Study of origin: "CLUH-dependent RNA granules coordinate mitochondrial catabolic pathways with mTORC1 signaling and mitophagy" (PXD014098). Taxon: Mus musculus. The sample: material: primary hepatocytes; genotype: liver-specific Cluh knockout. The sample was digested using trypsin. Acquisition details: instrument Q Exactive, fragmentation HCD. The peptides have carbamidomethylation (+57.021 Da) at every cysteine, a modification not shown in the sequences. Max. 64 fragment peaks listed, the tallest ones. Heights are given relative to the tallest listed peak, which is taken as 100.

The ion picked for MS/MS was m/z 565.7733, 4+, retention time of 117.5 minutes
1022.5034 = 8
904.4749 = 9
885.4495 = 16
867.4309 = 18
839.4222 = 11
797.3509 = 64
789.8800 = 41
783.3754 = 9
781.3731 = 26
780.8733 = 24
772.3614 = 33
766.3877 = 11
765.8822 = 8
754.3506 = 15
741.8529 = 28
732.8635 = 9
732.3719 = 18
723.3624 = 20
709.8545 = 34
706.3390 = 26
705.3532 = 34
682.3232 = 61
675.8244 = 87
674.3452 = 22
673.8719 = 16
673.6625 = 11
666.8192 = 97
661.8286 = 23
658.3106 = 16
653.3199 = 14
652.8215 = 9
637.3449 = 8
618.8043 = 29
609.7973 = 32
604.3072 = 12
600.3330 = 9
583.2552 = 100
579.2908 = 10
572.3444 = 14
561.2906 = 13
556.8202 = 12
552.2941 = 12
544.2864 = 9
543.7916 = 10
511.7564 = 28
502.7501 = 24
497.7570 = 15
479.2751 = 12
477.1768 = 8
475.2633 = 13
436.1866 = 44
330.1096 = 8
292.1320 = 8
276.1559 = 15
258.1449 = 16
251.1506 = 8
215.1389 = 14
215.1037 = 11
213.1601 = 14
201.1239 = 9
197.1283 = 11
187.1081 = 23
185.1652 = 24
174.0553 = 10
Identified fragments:
- 276.1559: y2
- 436.1866: y3
- 583.2552: y4
- 292.1320: y4(2+)
- 682.3232: y5
- 797.3509: y6
- 772.3614: b7
- 885.4495: b8
- 1022.5034: b9
- 511.7564: b9(2+)
- 561.2906: b10(2+)
- 618.8043: b11(2+)
- 675.8244: b12(2+)
- 732.3719: b13(2+)
- 789.8800: b14(2+)
- 839.4222: b15(2+)
- 258.1449: y2-18
- 754.3506: b7-18
- 867.4309: b8-18
- 502.7501: b9-18(2+)
- 609.7973: b11-18(2+)
- 666.8192: b12-18(2+)
- 723.3624: b13-18(2+)
- 780.8733: b14-18(2+)
- 781.3731: b14-17(2+)
- 215.1389: a2
- 187.1081: int VD-28
- 201.1239: int LS
- 215.1037: int VD
- 251.1506: int LH
Assignment: ELSRNGDLHVDNIDVFCEK [99%]
Mods: only the fixed ones | Formula: C95H150N28O34S | Theoretical neutral mass: 2259.0590 Da | Error: +2.3 ppm | Bond coverage: 11 of 18 | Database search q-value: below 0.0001 | From protein: Probable imidazolonepropionase (Amdhd1, Q9DBA8) | Species: Mus musculus